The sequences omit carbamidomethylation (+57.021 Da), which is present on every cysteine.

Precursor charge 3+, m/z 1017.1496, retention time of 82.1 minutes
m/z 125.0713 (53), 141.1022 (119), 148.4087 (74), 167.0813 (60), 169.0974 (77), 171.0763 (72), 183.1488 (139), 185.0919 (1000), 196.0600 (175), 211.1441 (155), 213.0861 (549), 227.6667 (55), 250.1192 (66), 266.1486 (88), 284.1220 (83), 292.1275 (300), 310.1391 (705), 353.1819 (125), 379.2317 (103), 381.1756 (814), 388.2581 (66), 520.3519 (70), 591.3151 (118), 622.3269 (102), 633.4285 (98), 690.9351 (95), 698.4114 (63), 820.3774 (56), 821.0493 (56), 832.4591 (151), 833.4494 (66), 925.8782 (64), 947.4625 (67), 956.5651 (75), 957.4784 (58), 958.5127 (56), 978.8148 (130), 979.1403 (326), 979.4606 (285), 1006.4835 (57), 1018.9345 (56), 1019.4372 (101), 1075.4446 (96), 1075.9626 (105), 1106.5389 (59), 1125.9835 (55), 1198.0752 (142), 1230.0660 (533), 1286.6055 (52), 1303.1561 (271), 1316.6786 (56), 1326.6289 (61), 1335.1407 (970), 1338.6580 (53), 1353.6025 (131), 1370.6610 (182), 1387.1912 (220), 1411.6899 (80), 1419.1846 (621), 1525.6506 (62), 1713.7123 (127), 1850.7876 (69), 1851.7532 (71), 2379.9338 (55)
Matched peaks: y4 = 388.2581 | y6 +SM[+15.9949] = 622.3269 | y8 +PL = 832.4591 | y10 +CN = 1106.5389 | y12 +SC = 1353.6025 | y14 +GD = 1525.6506 | y16 +GM = 1713.7123 | y17 +H = 1850.7876 | y17(2+) = 925.8782 | y18(2+) +W = 1018.9345 | y22(2+) = 1230.0660 | y23(2+) +L = 1286.6055 | y24(2+) +P = 1335.1407 | y25(2+) +A = 1370.6610 | y26(2+) +P = 1419.1846 | y27(3+) +P = 978.8148 | b2 +DP = 213.0861 | b3 +P = 310.1391 | b4 +A = 381.1756 | b6 +PL = 591.3151 | y22-64(2+) = 1198.0752 | y24-17(2+) = 1326.6289 | y25-64(2+) = 1338.6580 | y26-64(2+) = 1387.1912 | b3-18 = 292.1275 | a2 = 185.0919 | a4 = 353.1819 | internal PA-28 = 141.1022 | internal PA = 169.0974 | internal PL-28 = 183.1488 | internal PL = 211.1441 | internal PPA = 266.1486 | internal PAPL = 379.2317 | internal PLPLV = 520.3519 | y18(2+) 13C = 1019.4372
Top candidate: DPPAPLPLVIWHGMGDSCCNPLSM[+15.9949]GAIK
Match confidence: 95%
Mods: oxidation on M24 | Elemental formula: C133H209N35O39S4 | Calculated mass: 3048.4330 Da | Explained intensity: 75% | Bond coverage: 15 of 27 | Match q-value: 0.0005 | Source protein: Palmitoyl-protein thioesterase 1 (PPT1, P50897) | Organism: Homo sapiens | Neutral mass: 3048.427 Da | Stretches of unproven order: P7-I10, G13-M14, G15-D16, S17-C18, C19-N20, P21-L22, S23-M24, G25-K28

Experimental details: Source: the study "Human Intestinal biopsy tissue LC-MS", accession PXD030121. The sample analysed here came from Homo sapiens. Biopsy ground in liquid nitrogen, TCA/acetone precipitation, urea solubilisation, reduction/alkylation, trypsin digestion; EASY-nLC 1200 nanoflow LC, Orbitrap Exploris 480, label-free. Sample details: material: colon biopsy tissue; clinical group: severe ulcerative colitis; treatment: none (no infliximab history). The peptides come from proteins digested with trypsin. The instrument was Orbitrap Exploris 480, and the fragmentation method was HCD.